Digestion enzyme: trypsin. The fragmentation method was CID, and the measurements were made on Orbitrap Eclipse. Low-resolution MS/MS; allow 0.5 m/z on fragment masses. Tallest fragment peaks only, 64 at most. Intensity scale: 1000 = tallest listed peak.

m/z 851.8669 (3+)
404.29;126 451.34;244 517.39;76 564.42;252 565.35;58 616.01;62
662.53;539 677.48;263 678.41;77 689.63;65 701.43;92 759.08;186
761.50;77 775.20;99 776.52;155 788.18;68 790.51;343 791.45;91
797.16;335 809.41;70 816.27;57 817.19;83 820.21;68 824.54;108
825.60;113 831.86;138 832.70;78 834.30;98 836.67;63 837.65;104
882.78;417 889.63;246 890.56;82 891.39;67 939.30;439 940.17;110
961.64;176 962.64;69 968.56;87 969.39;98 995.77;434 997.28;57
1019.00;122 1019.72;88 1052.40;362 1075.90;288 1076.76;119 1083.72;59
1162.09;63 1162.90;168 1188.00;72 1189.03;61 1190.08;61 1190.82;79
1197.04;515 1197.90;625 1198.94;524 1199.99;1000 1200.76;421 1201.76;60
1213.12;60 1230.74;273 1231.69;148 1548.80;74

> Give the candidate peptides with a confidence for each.
[TMTpro]-VITGDTK[TMTpro]PTAGQVLLK[TMTpro]
Probability: 99%

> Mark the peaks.
b7^2+: 662.53
b13^2+: 939.30
b14^2+: 995.77
y11^2+: 882.78
b15^2+: 1052.40
b5: 790.51
b10^2+: 797.16
y15^2+: 1075.90
y9: 1230.74
y3: 677.48
y2: 564.42
b12^2+: 889.63
y1: 451.34
y6: 961.64
y4: 776.52
y9 M+1: 1231.69
y10^2+: 831.86
b1: 404.29
y14^2+: 1019.00
b11^2+: 825.60
b5 M+1: 791.45
y13^2+: 968.56
y3 M+1: 678.41
b9^2+: 761.50
b2: 517.39
y6 M+1: 962.64
b10-H2O^2+: 788.18
y9^2+: 616.01
y2 M+1: 565.35